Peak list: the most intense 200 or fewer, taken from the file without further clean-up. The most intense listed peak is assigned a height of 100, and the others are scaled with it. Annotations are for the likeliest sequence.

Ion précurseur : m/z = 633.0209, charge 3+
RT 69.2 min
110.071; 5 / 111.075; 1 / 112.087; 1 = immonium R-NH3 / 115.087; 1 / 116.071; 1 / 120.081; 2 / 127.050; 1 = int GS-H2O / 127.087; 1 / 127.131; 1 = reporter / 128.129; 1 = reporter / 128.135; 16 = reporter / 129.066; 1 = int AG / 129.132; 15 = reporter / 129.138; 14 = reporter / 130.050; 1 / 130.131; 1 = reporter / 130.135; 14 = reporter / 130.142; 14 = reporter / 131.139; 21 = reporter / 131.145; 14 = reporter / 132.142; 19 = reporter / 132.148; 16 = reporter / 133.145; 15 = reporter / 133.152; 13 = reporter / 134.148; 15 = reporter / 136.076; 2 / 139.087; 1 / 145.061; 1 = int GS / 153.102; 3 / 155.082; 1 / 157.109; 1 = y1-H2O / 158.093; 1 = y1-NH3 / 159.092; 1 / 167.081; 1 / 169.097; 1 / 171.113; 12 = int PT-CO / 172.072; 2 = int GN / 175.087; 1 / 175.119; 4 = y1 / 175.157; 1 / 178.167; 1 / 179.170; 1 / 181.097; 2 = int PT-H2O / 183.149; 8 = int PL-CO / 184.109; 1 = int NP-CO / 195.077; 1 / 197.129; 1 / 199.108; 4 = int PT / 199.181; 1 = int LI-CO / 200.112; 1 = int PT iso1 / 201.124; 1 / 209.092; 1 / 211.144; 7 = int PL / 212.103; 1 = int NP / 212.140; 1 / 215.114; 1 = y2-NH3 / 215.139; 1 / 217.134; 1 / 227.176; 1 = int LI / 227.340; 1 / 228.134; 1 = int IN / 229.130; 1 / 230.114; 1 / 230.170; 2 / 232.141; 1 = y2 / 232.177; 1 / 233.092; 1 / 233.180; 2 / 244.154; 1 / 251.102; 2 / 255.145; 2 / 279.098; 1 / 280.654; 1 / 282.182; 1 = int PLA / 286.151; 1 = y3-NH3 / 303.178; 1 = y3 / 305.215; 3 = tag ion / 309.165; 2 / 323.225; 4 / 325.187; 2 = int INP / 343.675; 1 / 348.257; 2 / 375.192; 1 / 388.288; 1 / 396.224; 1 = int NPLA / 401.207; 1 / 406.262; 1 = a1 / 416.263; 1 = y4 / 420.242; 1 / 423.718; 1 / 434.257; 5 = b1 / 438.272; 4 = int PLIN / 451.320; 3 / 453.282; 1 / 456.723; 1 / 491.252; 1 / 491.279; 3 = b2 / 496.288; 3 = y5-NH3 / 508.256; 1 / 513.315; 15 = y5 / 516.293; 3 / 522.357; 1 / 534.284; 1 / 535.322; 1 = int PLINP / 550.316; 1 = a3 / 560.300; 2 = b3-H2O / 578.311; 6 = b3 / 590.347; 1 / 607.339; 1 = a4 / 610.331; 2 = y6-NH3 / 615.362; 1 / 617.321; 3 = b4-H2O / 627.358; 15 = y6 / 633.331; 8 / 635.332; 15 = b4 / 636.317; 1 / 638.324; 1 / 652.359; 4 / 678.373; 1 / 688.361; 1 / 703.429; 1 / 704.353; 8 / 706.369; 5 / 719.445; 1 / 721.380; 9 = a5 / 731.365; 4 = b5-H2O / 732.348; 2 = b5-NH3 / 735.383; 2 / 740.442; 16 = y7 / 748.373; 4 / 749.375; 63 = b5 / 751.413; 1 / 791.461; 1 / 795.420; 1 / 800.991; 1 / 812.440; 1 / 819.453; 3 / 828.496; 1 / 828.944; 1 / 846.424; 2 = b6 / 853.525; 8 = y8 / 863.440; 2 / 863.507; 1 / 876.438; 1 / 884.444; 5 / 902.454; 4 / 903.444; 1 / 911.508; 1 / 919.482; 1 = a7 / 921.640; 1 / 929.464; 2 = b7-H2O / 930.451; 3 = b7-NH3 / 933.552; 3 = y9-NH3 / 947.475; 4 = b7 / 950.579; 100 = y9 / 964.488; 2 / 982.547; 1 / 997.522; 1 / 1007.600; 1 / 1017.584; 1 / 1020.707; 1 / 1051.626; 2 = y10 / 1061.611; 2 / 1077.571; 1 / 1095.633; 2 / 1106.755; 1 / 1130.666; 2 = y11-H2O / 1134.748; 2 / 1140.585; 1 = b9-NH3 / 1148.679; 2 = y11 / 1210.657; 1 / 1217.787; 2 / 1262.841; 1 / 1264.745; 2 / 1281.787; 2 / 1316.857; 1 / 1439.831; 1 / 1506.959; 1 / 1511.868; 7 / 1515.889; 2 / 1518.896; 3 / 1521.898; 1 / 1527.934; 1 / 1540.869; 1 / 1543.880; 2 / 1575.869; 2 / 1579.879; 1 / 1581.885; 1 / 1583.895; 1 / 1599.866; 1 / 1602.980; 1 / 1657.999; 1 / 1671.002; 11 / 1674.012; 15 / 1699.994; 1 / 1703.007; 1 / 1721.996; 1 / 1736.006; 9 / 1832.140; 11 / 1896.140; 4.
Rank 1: (+304.21)-EGSGNPTPLINPLAGR
Reliability: 99%
Modified residues: a TMTpro tag on the N-terminus; Theoretical neutral mass: 1896.0390 Da; Error: +1.0 ppm; Share of listed intensity explained: 71%; Bonds covered: 15 of 15; Observed mass: 1896.041 Da; Order not fixed by the main ion series: none
Likely co-fragmented peptide: (+304.21)-DNTALLTQVQTTMR, charge 3, m/z 632.68; its peaks: 508.26 = y4, 534.28 = b2, 636.32 = y5, 706.37 = b4, 735.38 = y6, 819.45 = b5, 863.44 = y7, 964.49 = y8, 1077.57 = y9

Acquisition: Species: Rattus norvegicus. Sample conditions: material: hippocampus; time: aged (70 weeks old at start); tmt mix: ethanol gavage and water gavage rats; fraction: 3. Digestion protease: trypsin. Instrument for these spectra: Q Exactive HF.